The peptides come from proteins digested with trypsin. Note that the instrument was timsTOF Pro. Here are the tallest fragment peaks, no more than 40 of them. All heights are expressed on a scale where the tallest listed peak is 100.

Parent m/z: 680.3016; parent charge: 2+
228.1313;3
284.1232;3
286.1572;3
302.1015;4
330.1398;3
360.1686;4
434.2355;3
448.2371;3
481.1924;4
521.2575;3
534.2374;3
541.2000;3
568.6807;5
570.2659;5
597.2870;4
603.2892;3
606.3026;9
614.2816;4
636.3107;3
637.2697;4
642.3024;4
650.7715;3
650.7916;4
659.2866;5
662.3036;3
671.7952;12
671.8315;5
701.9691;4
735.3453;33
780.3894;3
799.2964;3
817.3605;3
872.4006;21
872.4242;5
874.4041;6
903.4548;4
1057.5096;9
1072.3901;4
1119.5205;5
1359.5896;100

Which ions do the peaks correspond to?
b3 (302.10), y3 (448.24), y5 (606.30), y11-NH3 2+ (614.28), prec-NH3 2+ (671.80), y6 (735.35), y7 (872.40), b10 (1072.39), prec (1359.59)

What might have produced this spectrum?
DGESVHESAC(+57.02)IR
Match confidence: very high

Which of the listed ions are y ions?
y3, y5, y6 and y7.

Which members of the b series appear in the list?
b3 and b10.